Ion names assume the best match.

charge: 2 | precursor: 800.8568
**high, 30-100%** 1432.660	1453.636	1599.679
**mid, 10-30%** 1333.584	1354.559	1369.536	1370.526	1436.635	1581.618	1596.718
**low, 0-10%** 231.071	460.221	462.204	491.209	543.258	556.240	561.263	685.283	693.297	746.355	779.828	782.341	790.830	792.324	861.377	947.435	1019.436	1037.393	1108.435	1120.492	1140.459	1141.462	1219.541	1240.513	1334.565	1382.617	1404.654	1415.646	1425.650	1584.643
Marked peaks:
mz,ion
1382.617,y13
460.221,b4
561.263,b5 +T
746.355,b7 +GQ
947.435,b9 +NS
1141.462,b11 +GD[Cation:Na]
1240.513,b12 +V
1354.559,b13 +N
1453.636,b14 +V
543.258,b5-H2O
1436.635,b14-NH3
1425.650,a14
792.324,parent-NH3²⁺
Peptide call: MSQLTGQNSGDVNVE + a sodium ion in place of a proton (+21.982 Da) (site open)
Reliability: 0.90
Species: Homo sapiens

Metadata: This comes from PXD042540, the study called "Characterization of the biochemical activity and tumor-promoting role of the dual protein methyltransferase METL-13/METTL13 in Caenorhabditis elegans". Organism of origin: Caenorhabditis elegans. Proteins were cut into peptides with Glu-C.